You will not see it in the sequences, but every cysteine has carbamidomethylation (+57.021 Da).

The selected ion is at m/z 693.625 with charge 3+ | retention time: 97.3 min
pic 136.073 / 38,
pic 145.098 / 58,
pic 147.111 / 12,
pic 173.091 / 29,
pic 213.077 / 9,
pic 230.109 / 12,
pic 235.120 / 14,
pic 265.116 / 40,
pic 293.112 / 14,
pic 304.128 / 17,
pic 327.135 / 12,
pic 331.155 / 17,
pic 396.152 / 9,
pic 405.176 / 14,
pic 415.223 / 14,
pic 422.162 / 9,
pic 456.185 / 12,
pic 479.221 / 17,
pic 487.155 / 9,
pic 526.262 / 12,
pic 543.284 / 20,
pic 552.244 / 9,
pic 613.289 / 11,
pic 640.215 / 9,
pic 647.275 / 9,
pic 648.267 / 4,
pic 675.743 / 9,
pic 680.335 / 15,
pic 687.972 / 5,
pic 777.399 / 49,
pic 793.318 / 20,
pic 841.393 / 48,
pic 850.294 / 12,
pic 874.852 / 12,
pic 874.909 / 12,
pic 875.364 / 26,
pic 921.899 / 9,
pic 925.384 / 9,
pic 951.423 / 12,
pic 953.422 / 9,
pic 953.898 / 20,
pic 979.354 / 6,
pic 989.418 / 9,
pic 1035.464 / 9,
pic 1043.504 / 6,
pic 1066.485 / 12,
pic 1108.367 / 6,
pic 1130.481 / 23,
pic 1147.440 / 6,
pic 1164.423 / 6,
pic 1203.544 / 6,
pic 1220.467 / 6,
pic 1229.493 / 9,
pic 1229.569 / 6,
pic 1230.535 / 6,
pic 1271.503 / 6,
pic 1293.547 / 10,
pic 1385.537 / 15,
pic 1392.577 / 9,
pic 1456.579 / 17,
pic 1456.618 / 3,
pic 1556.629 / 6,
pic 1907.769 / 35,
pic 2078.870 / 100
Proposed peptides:
#1 TAGTYEYYCEPHQGAGM[+15.9949]K: 99%
Modified residues: oxidation on M17
Bonds covered: 11 of 17
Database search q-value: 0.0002
Measured neutral mass: 2077.853 Da
Identified fragments: [(136.073, "imm. Y"), (145.098, "a2"), (147.111, "y1"), (173.091, "b2"), (230.109, "b3"), (331.155, "b4"), (405.176, "y4-NH3"), (479.221, "y5"), (543.284, "y6-CH4SO"), (647.275, "y11++"), (777.399, "y8-CH4SO"), (793.318, "y13++"), (841.393, "y8"), (874.852, "y14++"), (925.384, "y15++"), (953.422, "y9-NH3"), (953.898, "y16++"), (989.418, "y17++"), (1130.481, "y10"), (1220.467, "b10-H2O"), (1293.547, "y11"), (1456.618, "y12")]

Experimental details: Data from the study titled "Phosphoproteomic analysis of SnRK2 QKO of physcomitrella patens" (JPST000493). Sample conditions: organism: Physcomitrella patens. Protein cleavage by trypsin. Instrument used: TripleTOF 5600.